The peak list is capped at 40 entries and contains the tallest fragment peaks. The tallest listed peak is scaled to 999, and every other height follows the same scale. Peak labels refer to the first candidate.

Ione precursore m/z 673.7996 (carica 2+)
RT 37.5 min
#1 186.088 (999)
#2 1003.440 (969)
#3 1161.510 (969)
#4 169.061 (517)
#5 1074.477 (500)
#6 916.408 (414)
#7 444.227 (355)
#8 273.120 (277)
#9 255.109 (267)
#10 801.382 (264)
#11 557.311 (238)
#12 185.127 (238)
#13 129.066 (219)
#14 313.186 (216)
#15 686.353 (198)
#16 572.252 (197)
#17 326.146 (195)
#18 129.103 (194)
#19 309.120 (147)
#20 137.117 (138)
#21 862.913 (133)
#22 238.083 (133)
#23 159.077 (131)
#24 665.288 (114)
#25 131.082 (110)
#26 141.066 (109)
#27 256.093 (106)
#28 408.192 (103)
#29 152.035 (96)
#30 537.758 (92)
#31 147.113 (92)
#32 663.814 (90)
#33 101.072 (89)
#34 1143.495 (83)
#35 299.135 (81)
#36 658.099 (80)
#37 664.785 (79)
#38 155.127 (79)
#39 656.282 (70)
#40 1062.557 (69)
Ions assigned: [(186.088, "b2+"), (1003.440, "y8+"), (1161.510, "y10+"), (169.061, "b2-NH3+"), (1074.477, "y9+"), (916.408, "y7+"), (444.227, "y3+"), (273.120, "b3+"), (255.109, "b3-H2O+"), (801.382, "y6+"), (557.311, "y4+"), (185.127, "y1+"), (313.186, "y2+"), (686.353, "y5+"), (572.252, "y10-H2O++"), (326.146, "b4-H2O+"), (159.077, "internal-SA"), (665.288, "precursor-NH3++"), (131.082, "internal-SA-CO"), (141.066, "internal-SA-H2O"), (256.093, "b3-NH3+"), (101.072, "imm Q"), (1143.495, "y10-H2O+")]
Putative peptide: GQSASDDELMQR(+10) - 0.99
PTMs: a heavy SILAC label on R12 | Intensity explained: 80% | Backbone bonds with an ion: 10 of 11 | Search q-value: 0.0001 | From protein: RE73310p (CG30493;CG30496;l(2)08492, Q7JRC9) | Protein's organism: Drosophila melanogaster | Neutral mass: 1345.585 Da | Stretches of unproven order: G1-Q2

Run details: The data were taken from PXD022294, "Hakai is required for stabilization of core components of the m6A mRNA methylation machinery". Source species: Drosophila melanogaster. Peptides were produced with trypsin as the protease. Setup: Q Exactive Plus, HCD.